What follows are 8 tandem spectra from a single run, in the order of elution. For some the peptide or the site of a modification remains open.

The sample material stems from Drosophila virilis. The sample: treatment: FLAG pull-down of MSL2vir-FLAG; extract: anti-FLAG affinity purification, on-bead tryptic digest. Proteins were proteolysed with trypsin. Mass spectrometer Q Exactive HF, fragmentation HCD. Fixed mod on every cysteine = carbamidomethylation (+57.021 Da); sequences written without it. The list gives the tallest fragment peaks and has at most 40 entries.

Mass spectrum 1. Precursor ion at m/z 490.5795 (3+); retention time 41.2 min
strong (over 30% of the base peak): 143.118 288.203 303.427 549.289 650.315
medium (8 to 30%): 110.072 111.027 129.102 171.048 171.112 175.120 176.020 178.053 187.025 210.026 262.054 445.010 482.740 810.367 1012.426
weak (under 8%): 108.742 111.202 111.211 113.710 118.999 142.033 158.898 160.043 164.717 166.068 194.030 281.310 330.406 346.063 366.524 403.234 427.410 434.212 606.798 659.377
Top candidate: unknown

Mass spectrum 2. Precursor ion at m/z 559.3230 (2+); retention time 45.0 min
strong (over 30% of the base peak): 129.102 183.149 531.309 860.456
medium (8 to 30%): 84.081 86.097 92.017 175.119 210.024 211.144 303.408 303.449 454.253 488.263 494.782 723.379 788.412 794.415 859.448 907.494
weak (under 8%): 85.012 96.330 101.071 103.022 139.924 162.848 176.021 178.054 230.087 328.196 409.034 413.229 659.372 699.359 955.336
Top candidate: PILAYKEQR - more likely than not
Marked peaks:
ion	m/z
y1	175.12
y5	723.38
y6	794.42
y7	907.49
y7++	454.25
b2	211.14
a2	183.15
Imm-K-NH3	84.08
Imm-L/I	86.10
Imm-Q	101.07

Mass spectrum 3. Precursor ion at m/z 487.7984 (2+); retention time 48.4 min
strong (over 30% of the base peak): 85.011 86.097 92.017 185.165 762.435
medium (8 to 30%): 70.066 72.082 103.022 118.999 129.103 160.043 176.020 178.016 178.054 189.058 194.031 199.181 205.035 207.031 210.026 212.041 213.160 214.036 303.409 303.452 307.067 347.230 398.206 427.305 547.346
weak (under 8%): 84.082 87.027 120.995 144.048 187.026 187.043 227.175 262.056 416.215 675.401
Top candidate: LVSQSIISK - more likely than not
Marked peaks:
ion	m/z
y3	347.23
y5	547.35
y6	675.40
y7	762.44
b2	213.16
y1-H2O	129.10
a2	185.17
int(SQSI)	416.22
Imm-V	72.08
Imm-K-NH3	84.08
Imm-L/I	86.10

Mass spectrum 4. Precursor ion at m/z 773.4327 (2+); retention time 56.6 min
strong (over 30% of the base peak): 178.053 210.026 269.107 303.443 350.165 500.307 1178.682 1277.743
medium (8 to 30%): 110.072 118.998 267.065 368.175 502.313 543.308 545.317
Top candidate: HMVPTVLPQSALPR - about even
Marked peaks:
ion	m/z
y11	1178.68
y12	1277.74
b2	269.11
b3	368.18
b3-H2O	350.17
Imm-H	110.07

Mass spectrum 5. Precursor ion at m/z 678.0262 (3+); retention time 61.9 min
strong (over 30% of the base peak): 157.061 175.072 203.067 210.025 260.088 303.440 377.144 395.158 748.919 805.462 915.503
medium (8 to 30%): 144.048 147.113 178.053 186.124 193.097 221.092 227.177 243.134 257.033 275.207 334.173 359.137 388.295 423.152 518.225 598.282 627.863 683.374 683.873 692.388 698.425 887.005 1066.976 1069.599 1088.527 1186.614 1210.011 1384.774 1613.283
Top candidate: SDGYILEGKELEFYLKK - almost certain
Mods: none
Formula: C95H146N20O29
Error: +0.2 ppm
Cleavages seen: 11 of 16
Organism: Drosophila virilis
Marked peaks:
ion	m/z
y1	147.11
y2	275.21
y3	388.30
y5	698.43
y8	1069.60
y10++	627.86
y11++	692.39
y12++	748.92
y13++	805.46
y14++	887.01
y15++	915.50
b2	203.07
b3	260.09
b4	423.15
y11-H2O++	683.37
y11-NH3++	683.87
b5-H2O	518.23
a2	175.07
a4	395.16
int(GK)	186.12
int(GY-CO)	193.10
int(GY)	221.09
int(IL)	227.18
int(LE)	243.13

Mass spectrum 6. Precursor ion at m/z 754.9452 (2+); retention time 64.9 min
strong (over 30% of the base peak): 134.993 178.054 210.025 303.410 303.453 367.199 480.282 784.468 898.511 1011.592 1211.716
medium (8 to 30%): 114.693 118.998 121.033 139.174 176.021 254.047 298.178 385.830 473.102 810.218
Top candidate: [Acetyl]-AAISLLNPKAEIAR - highly likely
Mods: acetylation on the N-terminus
Formula: C67H117N19O20
Error: +2.4 ppm
Cleavages seen: 4 of 13
Organism: Drosophila virilis
Marked peaks:
ion	m/z
y7	784.47
y8	898.51
y9	1011.59
y11	1211.72
b3	298.18
b4-H2O	367.20
b5-H2O	480.28

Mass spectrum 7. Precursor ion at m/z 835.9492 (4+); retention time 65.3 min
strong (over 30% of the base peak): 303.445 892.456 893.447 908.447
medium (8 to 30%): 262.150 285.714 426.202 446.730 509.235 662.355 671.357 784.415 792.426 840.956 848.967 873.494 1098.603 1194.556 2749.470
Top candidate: ILTHSHIAPQPQM[Oxidation]LIPAEQTLLPAGYIESR - about even
Marked peaks:
ion	m/z
y2	262.15
y8	892.46
y8++	446.73
b8	873.49
b10	1098.60
b12++	662.36
b14++	792.43
b15++	848.97
b6-H2O	671.36

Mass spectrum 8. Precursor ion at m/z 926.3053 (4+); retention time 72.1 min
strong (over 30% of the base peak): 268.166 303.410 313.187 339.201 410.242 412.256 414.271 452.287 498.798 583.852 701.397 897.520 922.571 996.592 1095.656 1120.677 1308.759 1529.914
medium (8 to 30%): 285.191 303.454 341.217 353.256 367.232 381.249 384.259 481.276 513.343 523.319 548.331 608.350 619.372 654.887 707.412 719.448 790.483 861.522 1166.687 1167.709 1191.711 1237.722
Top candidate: unidentified